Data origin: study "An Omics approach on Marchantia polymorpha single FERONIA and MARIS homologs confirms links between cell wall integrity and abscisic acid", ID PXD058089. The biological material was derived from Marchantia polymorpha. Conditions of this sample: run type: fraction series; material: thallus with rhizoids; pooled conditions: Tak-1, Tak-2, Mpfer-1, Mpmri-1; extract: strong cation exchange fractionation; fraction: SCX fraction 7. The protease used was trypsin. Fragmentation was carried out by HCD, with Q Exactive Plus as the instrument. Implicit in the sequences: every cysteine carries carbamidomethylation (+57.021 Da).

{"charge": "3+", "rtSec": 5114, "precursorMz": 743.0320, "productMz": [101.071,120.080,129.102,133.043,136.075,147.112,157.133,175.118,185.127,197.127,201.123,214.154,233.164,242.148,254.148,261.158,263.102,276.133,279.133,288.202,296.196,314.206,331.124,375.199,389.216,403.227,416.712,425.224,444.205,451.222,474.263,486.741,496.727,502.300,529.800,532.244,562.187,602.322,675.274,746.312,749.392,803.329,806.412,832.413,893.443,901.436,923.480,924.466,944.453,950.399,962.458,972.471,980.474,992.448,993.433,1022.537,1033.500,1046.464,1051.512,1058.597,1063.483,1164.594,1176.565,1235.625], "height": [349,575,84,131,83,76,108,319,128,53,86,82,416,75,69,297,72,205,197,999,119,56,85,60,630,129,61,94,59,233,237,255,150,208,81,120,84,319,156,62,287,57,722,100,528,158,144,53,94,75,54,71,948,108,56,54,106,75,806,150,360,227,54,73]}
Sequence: IFQISDQCALASSGFQADIR, probability 99%
PTMs: only the fixed ones
Share of listed intensity explained: 77%
Bonds covered: 16 of 19
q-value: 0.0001
From protein: Proteasome subunit beta (AXG93_154s1130, A0A176VI70)
Protein positions: 65-84
Measured neutral mass: 2226.074 Da
Order taken from the database: I1-F2, S5-Q7
Fragment matches:
* 175.118 = y1
* 288.202 = y2
* 403.227 = y3
* 474.263 = y4
* 602.322 = y5
* 749.392 = y6
* 375.199 = y6^2
* 806.412 = y7
* 893.443 = y8
* 980.474 = y9
* 1051.512 = y10
* 1164.594 = y11
* 1235.625 = y12
* 261.158 = b2
* 389.216 = b3
* 502.300 = b4
* 832.413 = b7
* 992.448 = b8
* 1063.483 = b9
* 1176.565 = b10
* 962.458 = y9-H2O
* 1033.500 = y10-H2O
* 1046.464 = b9-NH3
* 233.164 = a2
* 157.133 = int(AL-CO)
* 185.127 = int(AL)
* 201.123 = int(IS)
* 214.154 = int(QI-CO)
* 242.148 = int(QI)
* 276.133 = int(FQ)
* 331.124 = int(SDQ)
* 444.205 = int(QISD)
* 101.071 = immonium Q
* 120.080 = immonium F
* 133.043 = immonium C(cam)